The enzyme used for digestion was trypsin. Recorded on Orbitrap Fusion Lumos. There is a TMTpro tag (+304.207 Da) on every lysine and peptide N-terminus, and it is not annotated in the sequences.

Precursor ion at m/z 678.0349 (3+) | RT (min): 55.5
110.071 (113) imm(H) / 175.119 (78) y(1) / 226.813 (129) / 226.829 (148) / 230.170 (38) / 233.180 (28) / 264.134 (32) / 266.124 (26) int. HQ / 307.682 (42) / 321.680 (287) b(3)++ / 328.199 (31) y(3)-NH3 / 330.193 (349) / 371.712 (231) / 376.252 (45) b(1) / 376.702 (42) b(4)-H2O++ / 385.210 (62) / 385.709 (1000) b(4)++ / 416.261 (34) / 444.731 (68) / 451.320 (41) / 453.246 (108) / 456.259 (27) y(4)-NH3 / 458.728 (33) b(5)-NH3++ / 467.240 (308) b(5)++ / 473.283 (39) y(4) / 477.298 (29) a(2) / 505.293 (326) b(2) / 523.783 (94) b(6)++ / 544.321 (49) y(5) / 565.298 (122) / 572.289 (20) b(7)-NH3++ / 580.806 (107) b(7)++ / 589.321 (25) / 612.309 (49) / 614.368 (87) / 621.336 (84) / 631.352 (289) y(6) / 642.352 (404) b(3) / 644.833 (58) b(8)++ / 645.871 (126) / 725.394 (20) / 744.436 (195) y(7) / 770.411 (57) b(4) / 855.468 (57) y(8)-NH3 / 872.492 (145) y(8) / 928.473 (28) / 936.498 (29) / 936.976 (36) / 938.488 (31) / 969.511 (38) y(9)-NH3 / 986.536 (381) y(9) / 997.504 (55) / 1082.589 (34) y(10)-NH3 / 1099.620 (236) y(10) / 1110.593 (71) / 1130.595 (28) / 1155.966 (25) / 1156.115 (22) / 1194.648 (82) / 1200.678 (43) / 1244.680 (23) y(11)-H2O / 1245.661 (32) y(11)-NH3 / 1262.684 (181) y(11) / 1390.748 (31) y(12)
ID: AEHQYLNQLSAQGIR (very strong, 99%)
Elemental formula: C82[13C]7H143N25[15N]2O27; Calculated mass: 2031.0822 Da; Precursor mass error: +0.3 ppm; Matched intensity: 68%; Bonds covered: 12 of 14; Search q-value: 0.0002; Residues the ladder does not order: Q12-I14